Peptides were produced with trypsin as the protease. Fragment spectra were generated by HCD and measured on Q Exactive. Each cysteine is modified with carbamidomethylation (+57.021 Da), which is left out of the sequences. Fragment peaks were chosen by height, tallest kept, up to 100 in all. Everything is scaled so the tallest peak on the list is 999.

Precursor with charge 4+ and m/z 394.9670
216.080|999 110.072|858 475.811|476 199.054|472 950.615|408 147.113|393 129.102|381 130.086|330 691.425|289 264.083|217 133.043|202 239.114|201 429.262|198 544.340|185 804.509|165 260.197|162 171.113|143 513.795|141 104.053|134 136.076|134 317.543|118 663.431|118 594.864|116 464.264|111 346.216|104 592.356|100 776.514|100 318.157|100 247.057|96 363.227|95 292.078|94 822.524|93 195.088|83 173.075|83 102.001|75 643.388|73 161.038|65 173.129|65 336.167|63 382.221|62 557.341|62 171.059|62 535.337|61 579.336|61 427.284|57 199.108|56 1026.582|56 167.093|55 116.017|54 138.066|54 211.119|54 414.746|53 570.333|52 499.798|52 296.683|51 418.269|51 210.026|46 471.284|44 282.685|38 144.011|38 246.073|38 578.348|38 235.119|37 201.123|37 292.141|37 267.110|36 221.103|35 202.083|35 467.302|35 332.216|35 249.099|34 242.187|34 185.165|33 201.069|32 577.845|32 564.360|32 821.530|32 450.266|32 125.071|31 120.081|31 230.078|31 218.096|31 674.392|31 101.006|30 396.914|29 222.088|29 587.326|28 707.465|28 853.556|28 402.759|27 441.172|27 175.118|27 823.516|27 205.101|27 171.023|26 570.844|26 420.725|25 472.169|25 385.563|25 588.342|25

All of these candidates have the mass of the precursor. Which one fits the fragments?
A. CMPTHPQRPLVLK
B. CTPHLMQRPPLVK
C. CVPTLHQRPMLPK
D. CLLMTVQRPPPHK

The answer is A.

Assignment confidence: firm
Annotation: 104.053 immonium M, 110.072 immonium H, 129.102 y1-H2O, 130.086 y1-NH3, 133.043 a1, 147.113 y1, 242.187 y2-H2O, 260.197 y2, 264.083 a2, 292.078 b2, 317.543 y8(3+), 318.157 PTH-H2O internal, 336.167 PTH internal, 363.227 y9(3+), 382.221 PQR internal, 396.914 y10(3+), 427.284 y7(2+), 429.262 y11(3+), 467.302 y8-NH3(2+), 472.169 b4-H2O, 475.811 y8(2+), 544.340 y9(2+), 592.356 PQRPL internal, 594.864 y10(2+), 643.388 y11(2+), 691.425 PQRPLV internal, 853.556 y7, 950.615 y8